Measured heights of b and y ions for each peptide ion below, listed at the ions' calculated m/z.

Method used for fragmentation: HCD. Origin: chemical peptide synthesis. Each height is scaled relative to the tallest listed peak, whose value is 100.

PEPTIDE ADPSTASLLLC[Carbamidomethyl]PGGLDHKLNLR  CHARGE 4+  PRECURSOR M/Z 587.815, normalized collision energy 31
175.119;6 = y1
187.071;9 = b2
288.203;1 = y2
390.746;6 = y6^2+
402.246;2 = y3
407.235;10 = y11^3+
448.259;1 = y7^2+
460.579;6 = y12^3+
498.273;1 = y13^3+
504.801;1 = y8^2+
515.330;3 = y4
533.312;4 = y9^2+
543.241;2 = b6
561.823;9 = y10^2+
610.349;100 = y11^2+
630.273;1 = b7
643.425;3 = y5
690.364;32 = y12^2+
721.397;5 = y20^3+
743.357;5 = b8
746.906;15 = y13^2+
780.484;7 = y6
803.448;6 = y14^2+
856.441;5 = b9
859.990;2 = y15^2+
895.511;2 = y7
903.506;3 = y16^2+
969.525;2 = b10
989.549;1 = y18^2+
1065.616;1 = y9
1122.638;1 = y10
1219.691;3 = y11

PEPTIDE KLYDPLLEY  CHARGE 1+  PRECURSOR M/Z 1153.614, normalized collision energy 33
242.186;5 = b2
405.250;18 = b3
424.208;10 = y3
520.277;100 = b4
617.329;6 = b5
634.345;59 = y5
730.413;38 = b6
843.497;50 = b7
972.540;33 = b8

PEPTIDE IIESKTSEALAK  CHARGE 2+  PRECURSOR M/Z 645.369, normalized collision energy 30
147.113;24 = y1
218.150;29 = y2
227.175;63 = b2
331.234;7 = y3
356.218;17 = b3
402.271;14 = y4
424.248;4 = y8^2+
443.250;7 = b4
467.764;20 = y9^2+
480.256;5 = b9^2+
531.314;5 = y5
532.285;53 = y10^2+
536.798;2 = b10^2+
571.345;5 = b5
588.827;72 = y11^2+
618.346;17 = y6
672.393;6 = b6
719.393;57 = y7
847.488;21 = y8
888.467;3 = b8
934.520;57 = y9
959.504;13 = b9
1063.563;100 = y10
1072.589;8 = b10
1143.626;6 = b11
1176.647;5 = y11

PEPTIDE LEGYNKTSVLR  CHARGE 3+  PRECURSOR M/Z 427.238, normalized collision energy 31
175.119;28 = y1
243.134;33 = b2
288.203;8 = y2
352.227;6 = y6^2+
387.271;10 = y3
409.248;21 = y7^2+
474.303;56 = y4
490.780;8 = y8^2+
519.291;100 = y9^2+
575.351;89 = y5
583.812;68 = y10^2+
703.446;33 = y6
817.489;28 = y7

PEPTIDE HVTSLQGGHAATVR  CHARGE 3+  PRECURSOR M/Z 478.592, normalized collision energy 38
175.119;74 = y1
237.135;79 = b2
274.187;10 = y2
327.688;29 = y6^2+
338.182;8 = b3
356.198;8 = y7^2+
375.235;15 = y3
384.709;15 = y8^2+
425.214;17 = b4
446.272;42 = y4
459.233;8 = b9^2+
517.309;96 = y5
530.270;4 = b11^2+
538.298;9 = b5
548.797;13 = y11^2+
599.320;14 = y12^2+
654.368;22 = y6
711.390;24 = y7
768.411;100 = y8
780.400;12 = b8
896.470;42 = y9
1009.554;9 = y10
1096.586;8 = y11

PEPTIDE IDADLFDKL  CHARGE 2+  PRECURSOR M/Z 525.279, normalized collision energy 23
132.102;8 = y1
229.118;79 = b2
260.197;9 = y2
300.155;15 = b3
375.224;10 = y3
411.224;2 = y7^2+
415.182;21 = b4
459.732;3 = b8^2+
468.737;2 = y8^2+
522.292;31 = y4
528.266;10 = b5
635.376;21 = y5
675.335;5 = b6
750.403;24 = y6
790.362;8 = b7
821.440;100 = y7
918.457;11 = b8
936.467;82 = y8

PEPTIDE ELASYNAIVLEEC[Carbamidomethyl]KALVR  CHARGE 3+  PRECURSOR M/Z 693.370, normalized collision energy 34
175.119;27 = y1
243.134;48 = b2
274.187;10 = y2
314.171;7 = b3
373.721;5 = y6^2+
387.271;15 = y3
401.203;2 = b4
438.242;4 = y7^2+
458.309;22 = y4
502.763;13 = y8^2+
559.305;37 = y9^2+
586.404;11 = y5
608.840;48 = y10^2+
665.382;33 = y11^2+
678.309;1 = b6
700.900;25 = y12^2+
746.434;26 = y6
757.922;32 = y13^2+
839.453;14 = y14^2+
862.430;1 = b8
875.477;45 = y7
882.969;17 = y15^2+
918.488;14 = y16^2+
961.499;1 = b9
1004.519;70 = y8
1117.603;100 = y9
1216.672;97 = y10
1329.756;23 = y11
1400.793;9 = y12
1514.836;3 = y13

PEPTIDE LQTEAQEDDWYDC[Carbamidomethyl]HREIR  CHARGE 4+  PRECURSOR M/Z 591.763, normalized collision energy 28
175.119;5 = y1
242.150;41 = b2
287.177;1 = y4^2+
288.203;15 = y2
290.817;1 = y6^3+
343.198;7 = b3
355.706;2 = y5^2+
383.514;4 = y8^3+
417.246;1 = y3
435.722;29 = y6^2+
445.540;8 = y9^3+
472.240;11 = b4
483.882;5 = y10^3+
493.235;32 = y7^2+
522.225;6 = y11^3+
543.277;16 = b5
565.239;2 = y12^3+
574.767;100 = y8^2+
607.925;2 = y13^3+
631.604;4 = y14^3+
667.807;69 = y9^2+
671.336;8 = b6
674.618;1 = y15^3+
708.301;6 = y16^3+
725.320;57 = y10^2+
750.987;1 = y17^3+
782.833;72 = y11^2+
800.378;2 = b7
847.355;60 = y12^2+
870.436;2 = y6
911.384;13 = y13^2+
946.903;36 = y14^2+
1011.424;2 = y15^2+
1030.432;4 = b9

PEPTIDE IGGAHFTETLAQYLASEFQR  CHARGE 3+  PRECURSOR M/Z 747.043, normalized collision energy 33
171.113;6 = b2
175.119;11 = y1
228.134;5 = b3
303.178;4 = y2
436.230;6 = b5
450.246;17 = y3
457.722;10 = b9^2+
514.264;14 = b10^2+
549.783;13 = b11^2+
579.289;10 = y4
583.299;5 = b6
613.812;16 = b12^2+
666.321;53 = y5
695.344;10 = b13^2+
737.358;100 = y6
813.389;8 = b8
850.442;51 = y7
914.437;29 = b9
1013.505;35 = y8
1027.521;19 = b10
1098.558;24 = b11
1141.564;10 = y9
1226.616;22 = b12

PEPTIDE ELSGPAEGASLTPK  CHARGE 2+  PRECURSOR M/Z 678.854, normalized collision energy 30
147.113;24 = y1
243.134;34 = b2
244.166;80 = y2
330.166;6 = b3
345.213;27 = y3
387.187;6 = b4
484.240;4 = b5
485.764;100 = y10^2+
514.275;25 = y11^2+
545.329;15 = y5
555.277;3 = b6
557.791;16 = y12^2+
614.333;7 = y13^2+
616.366;4 = y6
673.388;82 = y7
802.430;50 = y8
873.468;27 = y9
970.520;47 = y10
1027.542;37 = y11
1114.574;54 = y12